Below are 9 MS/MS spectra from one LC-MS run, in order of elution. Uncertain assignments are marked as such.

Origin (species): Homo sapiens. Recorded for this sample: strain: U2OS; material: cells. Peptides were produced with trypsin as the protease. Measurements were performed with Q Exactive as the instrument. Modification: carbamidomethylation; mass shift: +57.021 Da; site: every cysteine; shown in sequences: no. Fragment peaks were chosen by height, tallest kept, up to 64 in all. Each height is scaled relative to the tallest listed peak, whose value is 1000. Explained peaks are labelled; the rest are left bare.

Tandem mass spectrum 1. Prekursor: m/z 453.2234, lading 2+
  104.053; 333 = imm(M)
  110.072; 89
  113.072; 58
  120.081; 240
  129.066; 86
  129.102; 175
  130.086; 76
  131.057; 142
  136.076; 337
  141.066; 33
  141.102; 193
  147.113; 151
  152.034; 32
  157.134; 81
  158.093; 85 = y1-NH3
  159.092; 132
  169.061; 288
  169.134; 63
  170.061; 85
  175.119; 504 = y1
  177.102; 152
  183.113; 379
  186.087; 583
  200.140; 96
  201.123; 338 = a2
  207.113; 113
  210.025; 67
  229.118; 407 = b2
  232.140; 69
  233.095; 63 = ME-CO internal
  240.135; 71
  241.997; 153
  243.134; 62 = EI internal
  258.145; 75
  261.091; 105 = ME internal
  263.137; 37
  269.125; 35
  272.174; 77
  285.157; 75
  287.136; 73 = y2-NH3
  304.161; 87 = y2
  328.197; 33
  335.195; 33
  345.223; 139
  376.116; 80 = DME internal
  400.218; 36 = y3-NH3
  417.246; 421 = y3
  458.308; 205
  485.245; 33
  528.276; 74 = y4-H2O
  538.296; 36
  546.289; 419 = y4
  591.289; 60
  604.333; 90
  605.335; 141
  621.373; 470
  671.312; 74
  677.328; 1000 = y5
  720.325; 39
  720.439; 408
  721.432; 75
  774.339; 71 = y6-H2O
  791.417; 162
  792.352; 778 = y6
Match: LDMEIER
Chance of being right: 99%
Alternative assignments: none
Probable second peptide in the scan: GQVYILGR, charge 2, m/z 453.26; its peaks: b2 = 186.087; y2 = 232.140; b3 = 285.157; y3 = 345.223; y4 = 458.308; y5 = 621.373; y6 = 720.439

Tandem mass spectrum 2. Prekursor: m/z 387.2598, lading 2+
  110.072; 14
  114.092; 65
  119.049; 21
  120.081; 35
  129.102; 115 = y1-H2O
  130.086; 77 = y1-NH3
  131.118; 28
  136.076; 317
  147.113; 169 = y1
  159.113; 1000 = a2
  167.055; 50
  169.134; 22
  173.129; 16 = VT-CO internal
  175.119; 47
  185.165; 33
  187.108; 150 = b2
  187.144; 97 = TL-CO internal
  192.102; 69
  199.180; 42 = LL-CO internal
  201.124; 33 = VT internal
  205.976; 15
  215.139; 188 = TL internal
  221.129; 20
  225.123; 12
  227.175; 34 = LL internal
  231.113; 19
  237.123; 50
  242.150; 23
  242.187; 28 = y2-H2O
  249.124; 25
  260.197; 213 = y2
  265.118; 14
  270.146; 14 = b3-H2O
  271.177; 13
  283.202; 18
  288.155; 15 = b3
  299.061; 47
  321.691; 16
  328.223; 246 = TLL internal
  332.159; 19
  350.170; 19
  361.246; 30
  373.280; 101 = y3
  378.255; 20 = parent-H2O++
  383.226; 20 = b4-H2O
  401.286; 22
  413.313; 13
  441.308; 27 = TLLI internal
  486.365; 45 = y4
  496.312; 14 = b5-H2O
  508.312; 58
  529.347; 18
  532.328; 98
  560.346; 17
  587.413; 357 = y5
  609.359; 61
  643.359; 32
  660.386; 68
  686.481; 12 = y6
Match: SVTLLIK
Chance of being right: 99%
Alternative assignments: none

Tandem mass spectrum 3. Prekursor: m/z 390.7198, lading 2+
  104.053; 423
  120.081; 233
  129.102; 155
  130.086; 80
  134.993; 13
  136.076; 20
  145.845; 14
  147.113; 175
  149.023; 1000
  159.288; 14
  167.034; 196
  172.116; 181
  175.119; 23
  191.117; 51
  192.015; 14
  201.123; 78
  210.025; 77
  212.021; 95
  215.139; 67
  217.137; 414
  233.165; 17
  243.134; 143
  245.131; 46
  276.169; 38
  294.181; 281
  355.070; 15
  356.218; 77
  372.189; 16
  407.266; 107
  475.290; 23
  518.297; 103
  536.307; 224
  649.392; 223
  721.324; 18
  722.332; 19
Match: no peptide assigned

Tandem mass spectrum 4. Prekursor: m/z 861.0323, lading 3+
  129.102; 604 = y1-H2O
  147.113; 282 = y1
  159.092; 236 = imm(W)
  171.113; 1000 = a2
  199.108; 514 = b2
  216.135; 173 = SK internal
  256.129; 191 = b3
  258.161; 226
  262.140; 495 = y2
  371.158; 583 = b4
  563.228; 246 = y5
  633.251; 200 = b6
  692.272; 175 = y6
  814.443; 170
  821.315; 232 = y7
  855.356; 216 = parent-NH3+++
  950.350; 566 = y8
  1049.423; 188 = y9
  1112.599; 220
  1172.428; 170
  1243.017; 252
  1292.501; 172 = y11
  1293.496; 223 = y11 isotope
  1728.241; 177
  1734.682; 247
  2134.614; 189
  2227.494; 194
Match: PTGDFDSKPSWADQVEEEGEDDK
Chance of being right: 99%
Alternative assignments: none

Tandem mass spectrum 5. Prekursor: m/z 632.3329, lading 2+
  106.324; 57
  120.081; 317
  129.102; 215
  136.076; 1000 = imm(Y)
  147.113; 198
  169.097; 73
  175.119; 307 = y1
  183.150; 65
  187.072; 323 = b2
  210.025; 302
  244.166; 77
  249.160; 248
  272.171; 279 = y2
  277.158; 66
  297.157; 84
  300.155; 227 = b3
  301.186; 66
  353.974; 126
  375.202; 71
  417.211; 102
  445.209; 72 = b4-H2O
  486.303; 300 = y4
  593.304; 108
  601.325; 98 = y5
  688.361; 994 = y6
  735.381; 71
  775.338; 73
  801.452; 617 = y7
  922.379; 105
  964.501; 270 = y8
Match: EGLYLSDTLPR
Chance of being right: 99%
Alternative assignments: none

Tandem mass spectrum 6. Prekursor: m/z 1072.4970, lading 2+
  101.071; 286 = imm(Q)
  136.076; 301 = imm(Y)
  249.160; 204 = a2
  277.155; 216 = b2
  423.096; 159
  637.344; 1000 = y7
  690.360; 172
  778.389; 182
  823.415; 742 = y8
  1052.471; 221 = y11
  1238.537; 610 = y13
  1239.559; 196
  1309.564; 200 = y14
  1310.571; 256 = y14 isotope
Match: YLQGMLEAGEGGDWPGPGGPR
Chance of being right: 90%
Alternative assignments: none

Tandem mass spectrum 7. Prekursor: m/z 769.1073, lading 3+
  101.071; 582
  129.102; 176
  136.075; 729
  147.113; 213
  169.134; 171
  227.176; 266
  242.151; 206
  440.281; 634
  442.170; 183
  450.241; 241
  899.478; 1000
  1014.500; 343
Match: unidentified

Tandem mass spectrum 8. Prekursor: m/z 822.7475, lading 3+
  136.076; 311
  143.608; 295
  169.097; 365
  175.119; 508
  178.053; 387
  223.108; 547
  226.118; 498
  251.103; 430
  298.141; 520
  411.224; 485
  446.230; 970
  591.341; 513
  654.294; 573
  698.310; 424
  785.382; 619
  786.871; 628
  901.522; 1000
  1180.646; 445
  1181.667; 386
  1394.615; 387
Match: unknown

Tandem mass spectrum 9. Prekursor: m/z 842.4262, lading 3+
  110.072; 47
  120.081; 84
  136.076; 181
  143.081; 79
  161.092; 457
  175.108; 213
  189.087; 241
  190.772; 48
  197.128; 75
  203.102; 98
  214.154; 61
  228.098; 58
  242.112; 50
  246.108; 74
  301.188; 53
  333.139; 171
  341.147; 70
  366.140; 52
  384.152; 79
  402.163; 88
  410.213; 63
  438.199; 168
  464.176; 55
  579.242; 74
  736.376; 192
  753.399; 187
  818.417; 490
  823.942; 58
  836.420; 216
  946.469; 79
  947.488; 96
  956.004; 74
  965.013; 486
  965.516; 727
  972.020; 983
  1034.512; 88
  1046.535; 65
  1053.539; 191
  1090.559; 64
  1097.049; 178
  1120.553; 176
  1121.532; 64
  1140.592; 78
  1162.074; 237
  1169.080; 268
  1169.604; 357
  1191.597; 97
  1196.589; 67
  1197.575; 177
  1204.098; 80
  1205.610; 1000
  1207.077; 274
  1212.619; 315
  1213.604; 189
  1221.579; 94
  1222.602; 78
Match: no reliable match